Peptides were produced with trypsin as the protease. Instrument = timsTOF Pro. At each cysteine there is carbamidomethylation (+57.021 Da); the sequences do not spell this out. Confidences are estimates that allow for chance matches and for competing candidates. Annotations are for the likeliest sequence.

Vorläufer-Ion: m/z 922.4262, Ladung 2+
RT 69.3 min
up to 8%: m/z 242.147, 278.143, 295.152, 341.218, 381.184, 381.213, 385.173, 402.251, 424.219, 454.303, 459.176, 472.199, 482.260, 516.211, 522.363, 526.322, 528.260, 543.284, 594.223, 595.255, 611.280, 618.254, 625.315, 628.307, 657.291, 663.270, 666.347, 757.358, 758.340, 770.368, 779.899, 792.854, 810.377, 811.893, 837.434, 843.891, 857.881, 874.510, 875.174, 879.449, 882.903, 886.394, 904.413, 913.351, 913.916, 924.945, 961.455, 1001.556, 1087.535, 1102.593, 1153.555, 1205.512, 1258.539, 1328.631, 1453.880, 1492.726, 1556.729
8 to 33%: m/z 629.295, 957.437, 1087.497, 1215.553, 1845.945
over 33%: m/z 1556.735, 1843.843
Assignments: internal LQ (242.147); y3 (381.184); b4 (385.173); b5 (516.211); b6-18 (611.280); b6 (629.295); y5 (657.291); b7 (757.358); y6 (758.340); y13-17^2 (770.368); b8 (886.394); precursor-17^2 (913.916); y9 (1087.497); y10 (1215.553); y11 (1328.631); y13-64 (1492.726); y13 (1556.735); precursor (1843.843)
Leading candidate: TGEPMLQESITEFSM(+15.99)K (confidence 0.99)
Molecular formula: C78H126N18O29S2; Monoisotopic mass: 1842.8380 Da; Explained intensity: 64%; Cleavages seen: 9 of 15; Protein match: Serpin peptidase inhibitor, clade G (C1 inhibitor), member 1 (serping1, A0A8C9Z060); Position in protein: 221-236; Observed mass: 1842.838 Da